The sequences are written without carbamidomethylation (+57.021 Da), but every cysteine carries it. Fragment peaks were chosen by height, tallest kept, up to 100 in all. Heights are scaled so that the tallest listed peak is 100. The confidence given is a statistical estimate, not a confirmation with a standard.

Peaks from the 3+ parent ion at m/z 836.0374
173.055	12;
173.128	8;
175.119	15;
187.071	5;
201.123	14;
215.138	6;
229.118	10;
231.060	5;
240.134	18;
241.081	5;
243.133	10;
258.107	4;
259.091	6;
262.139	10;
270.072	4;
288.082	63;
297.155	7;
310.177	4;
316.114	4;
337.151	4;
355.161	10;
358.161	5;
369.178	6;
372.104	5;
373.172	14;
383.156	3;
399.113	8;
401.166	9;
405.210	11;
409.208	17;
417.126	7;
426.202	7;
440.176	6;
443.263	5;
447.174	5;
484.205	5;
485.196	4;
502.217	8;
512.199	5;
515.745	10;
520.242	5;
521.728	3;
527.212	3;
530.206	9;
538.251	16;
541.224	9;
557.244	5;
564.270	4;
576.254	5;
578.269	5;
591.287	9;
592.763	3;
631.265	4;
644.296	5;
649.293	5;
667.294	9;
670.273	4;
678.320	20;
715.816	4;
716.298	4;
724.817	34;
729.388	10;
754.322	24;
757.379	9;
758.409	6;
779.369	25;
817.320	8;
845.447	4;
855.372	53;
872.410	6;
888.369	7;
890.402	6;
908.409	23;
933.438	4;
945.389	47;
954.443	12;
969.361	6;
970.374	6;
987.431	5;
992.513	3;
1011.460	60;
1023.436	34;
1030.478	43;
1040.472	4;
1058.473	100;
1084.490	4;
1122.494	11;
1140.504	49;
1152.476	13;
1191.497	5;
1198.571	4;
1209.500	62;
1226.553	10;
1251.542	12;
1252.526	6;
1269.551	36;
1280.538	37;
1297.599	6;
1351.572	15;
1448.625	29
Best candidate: AN[Deamidated]DTREEAGLPAAGEDETSWTER [0.98]
Mods: deamidation on N2
Elemental formula: C102H156N30O44
Calculated mass: 2505.0892 Da
Matched intensity: 52%
Bonds covered: 15 of 22
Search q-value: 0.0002
Protein's organism: Mus musculus
Interpreted peaks: {"175.12": "y1", "187.07": "b2", "231.06": "int N[Deamidated]D", "240.13": "int PAA", "241.08": "int EE-H2O", "258.11": "int EAG", "259.09": "int EE", "297.16": "int PAAG", "405.21": "y3", "541.22": "int PAAGED", "578.27": "b11(2+)", "591.29": "y4", "670.27": "b6-H2O", "678.32": "y5", "715.82": "y13-H2O(2+)", "716.30": "y13-NH3(2+)", "724.82": "y13(2+)", "779.37": "y6", "855.37": "b17-H2O(2+)", "888.37": "b8", "890.40": "y7-H2O", "908.41": "y7", "945.39": "b9", "1023.44": "y8", "1030.48": "a10", "1040.47": "b10-H2O", "1058.47": "b10", "1152.48": "y9", "1191.50": "y10-H2O", "1198.57": "a12", "1209.50": "y10", "1226.55": "b12", "1280.54": "y11", "1297.60": "b13", "1351.57": "y12", "1448.63": "y13"}

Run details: The sample is from Mus musculus. Recorded for this sample: genotype: wild type. Proteolysis: trypsin. The instrument in this experiment was Q Exactive Plus; ions were fragmented by HCD.